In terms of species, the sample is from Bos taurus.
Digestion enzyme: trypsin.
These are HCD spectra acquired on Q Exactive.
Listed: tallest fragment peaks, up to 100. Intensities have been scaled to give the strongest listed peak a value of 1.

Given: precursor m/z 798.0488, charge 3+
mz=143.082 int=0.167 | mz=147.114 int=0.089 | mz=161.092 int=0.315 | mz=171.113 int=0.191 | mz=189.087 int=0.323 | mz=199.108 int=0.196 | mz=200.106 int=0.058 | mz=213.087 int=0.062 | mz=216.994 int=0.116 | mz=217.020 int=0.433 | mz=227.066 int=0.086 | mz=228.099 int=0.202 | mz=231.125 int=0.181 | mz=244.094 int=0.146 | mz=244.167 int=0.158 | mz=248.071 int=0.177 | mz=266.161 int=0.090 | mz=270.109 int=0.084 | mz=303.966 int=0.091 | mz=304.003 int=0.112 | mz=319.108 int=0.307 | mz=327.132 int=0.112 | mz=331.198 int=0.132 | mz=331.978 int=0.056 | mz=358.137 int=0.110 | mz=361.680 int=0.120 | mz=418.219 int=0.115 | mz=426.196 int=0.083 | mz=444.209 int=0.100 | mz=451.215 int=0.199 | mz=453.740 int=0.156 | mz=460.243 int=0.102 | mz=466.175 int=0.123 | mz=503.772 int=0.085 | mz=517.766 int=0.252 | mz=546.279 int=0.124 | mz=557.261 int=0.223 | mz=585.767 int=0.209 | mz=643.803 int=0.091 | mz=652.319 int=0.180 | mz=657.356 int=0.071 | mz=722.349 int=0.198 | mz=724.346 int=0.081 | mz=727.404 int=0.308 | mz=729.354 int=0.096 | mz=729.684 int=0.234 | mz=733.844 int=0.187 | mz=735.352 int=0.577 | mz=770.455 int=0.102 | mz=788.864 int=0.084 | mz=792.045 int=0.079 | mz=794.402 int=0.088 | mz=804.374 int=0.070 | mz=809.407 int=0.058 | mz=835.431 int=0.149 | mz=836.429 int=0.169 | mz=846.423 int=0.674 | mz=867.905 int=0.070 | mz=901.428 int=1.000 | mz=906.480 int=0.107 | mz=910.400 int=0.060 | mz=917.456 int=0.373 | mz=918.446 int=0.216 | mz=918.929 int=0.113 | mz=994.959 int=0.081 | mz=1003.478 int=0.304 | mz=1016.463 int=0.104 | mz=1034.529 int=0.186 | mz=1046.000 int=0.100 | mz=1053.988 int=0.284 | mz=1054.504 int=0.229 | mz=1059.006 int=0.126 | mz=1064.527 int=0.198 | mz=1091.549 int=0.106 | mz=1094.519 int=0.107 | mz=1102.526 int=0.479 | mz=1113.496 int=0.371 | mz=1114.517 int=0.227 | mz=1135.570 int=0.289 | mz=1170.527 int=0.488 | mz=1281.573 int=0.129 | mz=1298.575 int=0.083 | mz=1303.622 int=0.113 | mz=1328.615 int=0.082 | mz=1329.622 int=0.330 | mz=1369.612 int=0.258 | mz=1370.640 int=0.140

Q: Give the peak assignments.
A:
ion	m/z
y(1)+	147.114
y(2)+	244.167
y(3)+	331.198
y(4)+	460.243
y(7)+	804.374
y(8)+	901.428
y(8)++	451.215
y(9)+	1016.463
y(10)+	1113.496
y(10)++	557.261
y(11)+	1170.527
y(11)++	585.767
y(12)+	1298.575
y(13)+	1369.612
y(16)++	867.905
y(19)++	1003.478
y(20)++	1053.988
y(21)++	1102.526
y(21)+++	735.352
b(2)+	189.087
b(5)+	444.209
y(12)-NH3+	1281.573
y(19)-NH3++	994.959
b(5)-H2O+	426.196
b(22)-H2O++	1114.517
a(2)+	161.092
precursor-H2O+++	792.045
int. GPD	270.109
int. DPN	327.132

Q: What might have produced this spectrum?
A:
- STPTGITDHIAQGPDPNTEESPK	high, 99%